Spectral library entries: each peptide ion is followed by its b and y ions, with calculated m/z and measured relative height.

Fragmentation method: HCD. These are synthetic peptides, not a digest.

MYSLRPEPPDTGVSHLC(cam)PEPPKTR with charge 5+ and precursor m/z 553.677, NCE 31
175.119 143 y(1)
295.111 179 b(2)
299.687 999 y(5)++
326.168 72 b(5)++
404.262 66 y(3)
412.735 164 y(7)++
441.228 130 y(11)+++
474.250 110 y(12)+++
492.750 133 y(8)++
493.258 51 y(13)+++
501.314 463 y(4)
526.940 207 y(14)+++
536.268 87 b(9)++
549.292 133 y(9)++
597.633 150 y(16)+++
598.367 912 y(5)
617.822 103 y(10)++
629.984 377 y(17)+++
661.338 282 y(11)++
739.383 254 y(13)++
748.381 104 b(6)
755.354 77 b(20)+++
789.906 347 y(14)++
824.088 173 y(22)+++
847.420 273 y(15)++
877.424 107 b(7)
895.946 342 y(16)++
944.473 84 y(17)++
984.493 151 y(8)

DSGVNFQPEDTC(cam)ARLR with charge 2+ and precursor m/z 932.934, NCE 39
175.119 999 y(1)
203.066 176 b(2)
260.088 805 b(3)
288.203 281 y(2)
359.156 592 b(4)
444.304 72 y(3)
473.199 292 b(5)
515.341 65 y(4)
559.275 776 y(9)++
623.304 75 y(10)++
696.838 141 y(11)++
748.326 56 b(7)
753.860 178 y(12)++
776.420 805 y(6)
803.394 66 y(13)++
831.904 79 y(14)++
875.420 592 y(15)++
891.447 172 y(7)
1117.542 649 y(9)

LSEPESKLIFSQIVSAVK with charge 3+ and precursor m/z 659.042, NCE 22
147.113 156 y(1)
201.123 187 b(2)
317.218 51 y(3)
330.166 339 b(3)
404.250 100 y(4)
416.250 74 y(8)++
489.785 114 y(9)++
499.282 87 b(9)++
503.319 170 y(5)
572.816 43 b(10)++
680.361 107 b(12)++
736.903 85 b(13)++
744.461 76 y(7)
771.388 35 b(7)
786.438 65 b(14)++
823.480 999 y(15)++
831.493 237 y(8)
865.472 56 b(16)++
884.472 78 b(8)
888.001 280 y(16)++
915.006 106 b(17)++
931.517 200 y(17)++
978.562 189 y(9)
997.556 92 b(9)
1144.625 45 b(10)

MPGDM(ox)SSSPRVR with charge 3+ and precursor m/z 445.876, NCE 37
175.119 999 y(1)
229.101 46 b(2)
264.174 217 y(4)++
274.187 140 y(2)
307.690 162 y(5)++
351.206 372 y(6)++
394.722 712 y(7)++
468.240 523 y(8)++
525.753 186 y(9)++
527.341 206 y(4)
554.264 944 y(10)++
602.791 407 y(11)++
614.373 104 y(5)
701.405 143 y(6)
788.437 174 y(7)

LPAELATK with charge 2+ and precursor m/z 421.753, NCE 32
147.113 99 y(1)
211.144 48 b(2)
248.160 128 y(2)
282.181 5 b(3)
319.198 108 y(3)
365.211 999 y(7)++
411.224 107 b(4)
432.282 122 y(4)
561.324 209 y(5)
632.361 574 y(6)
729.414 347 y(7)

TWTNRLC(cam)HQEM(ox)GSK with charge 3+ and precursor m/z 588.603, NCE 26
147.113 57 y(1)
288.134 173 b(2)
330.167 66 b(5)++
416.685 27 y(7)++
438.202 26 y(4)
535.253 82 b(8)++
599.283 62 b(9)++
688.314 30 y(11)++
695.303 20 y(6)
738.838 999 y(12)++
765.832 25 b(12)++
809.348 70 b(13)++
831.877 96 y(13)++

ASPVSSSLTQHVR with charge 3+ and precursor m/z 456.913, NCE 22
159.076 214 b(2)
175.119 27 y(1)
256.129 12 b(3)
274.187 31 y(2)
320.680 46 y(5)++
355.198 16 b(4)
377.222 12 y(6)++
411.246 57 y(3)
420.738 29 y(7)++
464.254 76 y(8)++
507.770 678 y(9)++
539.305 52 y(4)
557.304 228 y(10)++
605.831 999 y(11)++
640.353 77 y(5)
649.347 23 y(12)++
753.437 17 y(6)
840.469 25 y(7)
927.501 22 y(8)
1014.533 75 y(9)

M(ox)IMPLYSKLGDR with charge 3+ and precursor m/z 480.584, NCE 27
175.119 82 y(1)
230.629 8 y(4)++
261.127 159 b(2)
290.146 7 y(2)
294.677 24 y(5)++
338.193 40 y(6)++
347.167 123 y(3)
392.167 96 b(3)
419.725 63 y(7)++
460.251 200 y(4)
476.267 72 y(8)++
489.220 4 b(4)
490.751 4 b(8)++
524.793 999 y(9)++
588.346 61 y(5)
590.313 795 y(10)++
602.304 26 b(5)
646.855 56 y(11)++
675.378 139 y(6)
765.367 5 b(6)
838.442 129 y(7)
951.526 41 y(8)
1048.579 53 y(9)

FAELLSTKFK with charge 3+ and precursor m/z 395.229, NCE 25
147.113 160 y(1)
211.642 3 y(3)++
219.113 470 b(2)
262.166 33 y(4)++
294.181 167 y(2)
305.682 132 y(5)++
348.155 281 b(3)
362.224 170 y(6)++
418.766 349 y(7)++
422.276 114 y(3)
461.239 151 b(4)
483.287 424 y(8)++
518.805 965 y(9)++
523.324 255 y(4)
574.324 21 b(5)
610.356 999 y(5)
723.440 607 y(6)
836.524 275 y(7)
890.498 17 b(8)
965.567 8 y(8)

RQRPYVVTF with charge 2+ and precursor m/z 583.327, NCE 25
166.086 448 y(1)
267.134 706 y(2)
400.730 212 b(6)++
441.268 364 b(3)
450.264 560 b(7)++
500.788 999 b(8)++
725.387 256 y(6)
1009.547 225 y(8)